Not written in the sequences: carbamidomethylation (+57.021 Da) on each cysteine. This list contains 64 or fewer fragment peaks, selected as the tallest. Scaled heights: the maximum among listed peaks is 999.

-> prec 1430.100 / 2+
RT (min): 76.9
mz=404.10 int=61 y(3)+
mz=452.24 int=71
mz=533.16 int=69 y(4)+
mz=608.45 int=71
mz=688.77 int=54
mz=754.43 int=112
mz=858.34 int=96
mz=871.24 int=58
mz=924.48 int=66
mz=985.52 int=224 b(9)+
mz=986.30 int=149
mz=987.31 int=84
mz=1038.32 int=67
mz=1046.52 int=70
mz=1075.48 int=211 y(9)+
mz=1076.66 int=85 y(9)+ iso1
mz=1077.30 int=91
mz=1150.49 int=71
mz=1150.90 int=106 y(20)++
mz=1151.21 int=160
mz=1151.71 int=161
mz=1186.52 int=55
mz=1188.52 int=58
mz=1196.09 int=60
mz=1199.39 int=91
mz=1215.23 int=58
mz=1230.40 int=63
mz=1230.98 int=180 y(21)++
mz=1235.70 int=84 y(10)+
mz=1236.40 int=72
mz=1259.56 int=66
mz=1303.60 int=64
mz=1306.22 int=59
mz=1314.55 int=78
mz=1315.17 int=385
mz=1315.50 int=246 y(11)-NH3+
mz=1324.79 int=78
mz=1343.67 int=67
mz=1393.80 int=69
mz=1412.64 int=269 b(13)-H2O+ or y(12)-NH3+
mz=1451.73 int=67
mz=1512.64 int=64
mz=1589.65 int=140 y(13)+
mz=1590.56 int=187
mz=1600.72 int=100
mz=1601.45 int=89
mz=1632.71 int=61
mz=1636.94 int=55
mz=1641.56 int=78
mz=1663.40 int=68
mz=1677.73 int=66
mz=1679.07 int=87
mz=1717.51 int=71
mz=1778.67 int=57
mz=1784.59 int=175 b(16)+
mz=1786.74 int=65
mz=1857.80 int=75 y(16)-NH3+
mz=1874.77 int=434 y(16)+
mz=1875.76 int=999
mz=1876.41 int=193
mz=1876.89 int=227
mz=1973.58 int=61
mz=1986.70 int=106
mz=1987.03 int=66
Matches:
- ACPACPSLQPTSCPPCPACTLECPK (90%)
Modified residues: only the fixed ones; Chemical formula: C116H187N33O39S6; Calculated monoisotopic mass: 2858.1988 Da; Bond coverage: 8 of 24

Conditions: The sample was obtained from Prymnesium parvum. Experimental condition: strain: 12B1; material: lyophilized cell pellet; extract: tryptic peptides (urea/SDS lysate). For digestion, trypsin was used. Precursors were fragmented using CID; instrument: Orbitrap Fusion. Fragment tolerance: 0.5 m/z.